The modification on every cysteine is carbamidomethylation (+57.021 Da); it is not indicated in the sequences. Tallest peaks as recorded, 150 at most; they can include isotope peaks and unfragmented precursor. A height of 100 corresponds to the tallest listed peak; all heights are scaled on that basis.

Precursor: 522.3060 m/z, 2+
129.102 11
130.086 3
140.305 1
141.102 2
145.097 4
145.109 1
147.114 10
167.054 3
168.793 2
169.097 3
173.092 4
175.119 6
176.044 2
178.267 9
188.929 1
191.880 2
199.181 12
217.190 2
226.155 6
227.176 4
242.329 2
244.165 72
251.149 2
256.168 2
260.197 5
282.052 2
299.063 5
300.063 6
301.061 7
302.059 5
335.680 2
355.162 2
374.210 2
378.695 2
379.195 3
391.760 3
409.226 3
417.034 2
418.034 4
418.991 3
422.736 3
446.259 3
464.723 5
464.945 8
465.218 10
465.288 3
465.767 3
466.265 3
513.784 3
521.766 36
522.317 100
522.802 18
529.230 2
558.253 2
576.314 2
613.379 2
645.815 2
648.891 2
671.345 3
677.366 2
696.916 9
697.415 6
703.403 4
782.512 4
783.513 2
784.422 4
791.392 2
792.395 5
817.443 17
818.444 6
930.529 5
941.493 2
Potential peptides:
- ILNKEGEIK [0.99]
Modifications: none | Elemental formula: C46H82N12O15 | Bond coverage: 6 of 8 | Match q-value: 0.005 | Precursor neutral mass: 1042.597 Da | Residues the ladder does not order: K4-E5, G6-E7
Peak identities: 817.44 (y7); 199.18 (a2); 129.10 (y1-H2O); 147.11 (y1); 226.16 (b4-H2O^2+); 818.44 (y7 13C); 260.20 (y2); 930.53 (y8); 227.18 (b2); 784.42 (b7); 703.40 (y6); 409.23 (y7^2+); 465.77 (y8^2+); 446.26 (y4); 466.27 (y8^2+ 13C); 130.09 (y1-NH3)

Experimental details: Biological source: Mus musculus. Experimental condition: material: brain; time: adult; extract: 80S ribosome (monosome) proteins. Proteolysis was carried out with trypsin. These are HCD spectra acquired on Orbitrap Fusion Lumos.